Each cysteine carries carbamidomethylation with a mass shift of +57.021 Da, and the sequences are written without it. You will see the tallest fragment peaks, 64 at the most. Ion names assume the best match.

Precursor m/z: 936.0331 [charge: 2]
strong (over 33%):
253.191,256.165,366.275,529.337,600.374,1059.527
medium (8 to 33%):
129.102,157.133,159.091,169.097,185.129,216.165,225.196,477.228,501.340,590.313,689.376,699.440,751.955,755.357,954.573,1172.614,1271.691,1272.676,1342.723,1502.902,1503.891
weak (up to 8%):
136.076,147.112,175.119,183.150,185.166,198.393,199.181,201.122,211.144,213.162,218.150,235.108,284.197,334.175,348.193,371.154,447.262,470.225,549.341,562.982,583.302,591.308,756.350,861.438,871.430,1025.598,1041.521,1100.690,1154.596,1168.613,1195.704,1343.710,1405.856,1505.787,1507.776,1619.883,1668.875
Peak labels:
147.112	y1
218.150	y2
477.228	y5
590.313	y6
689.376	y7
861.438	y9
1059.527	y11
1172.614	y12
1271.691	y13
1342.723	y14
1505.787	y15
253.191	b2
366.275	b3
529.337	b4
600.374	b5
699.440	b6
129.102	y1-H2O
201.122	y2-NH3
1041.521	y11-H2O
1154.596	y12-H2O
225.196	a2
501.340	a4
183.150	int. LP-CO
211.144	int. LP
235.108	int. YA
284.197	int. AVL
334.175	int. YAV
348.193	int. IYA
371.154	int. PTGD
447.262	int. IYAV
470.225	int. PTGDV
136.076	imm Y
Candidate peptides:
#1 (+26.02)-LLIYAVLPTGDVIGDSAK (confidence 0.90)
Modifications: an acetaldehyde adduct on the N-terminus
Monoisotopic mass: 1870.0452 Da
Error: +3.5 ppm
Bond coverage: 12 of 17
Source protein: Alpha-2-macroglobulin (A2M, P01023)
Position in protein: 540-557
Protein's organism: Homo sapiens
Observed mass: 1870.052 Da

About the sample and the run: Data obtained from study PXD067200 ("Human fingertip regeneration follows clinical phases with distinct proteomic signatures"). The analysed material came from Homo sapiens. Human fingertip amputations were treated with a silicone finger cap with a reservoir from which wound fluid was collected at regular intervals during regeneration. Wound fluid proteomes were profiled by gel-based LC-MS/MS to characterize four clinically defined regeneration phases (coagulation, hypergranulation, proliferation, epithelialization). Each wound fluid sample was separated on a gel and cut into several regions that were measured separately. The digesting enzyme was trypsin. Run on Q Exactive HF.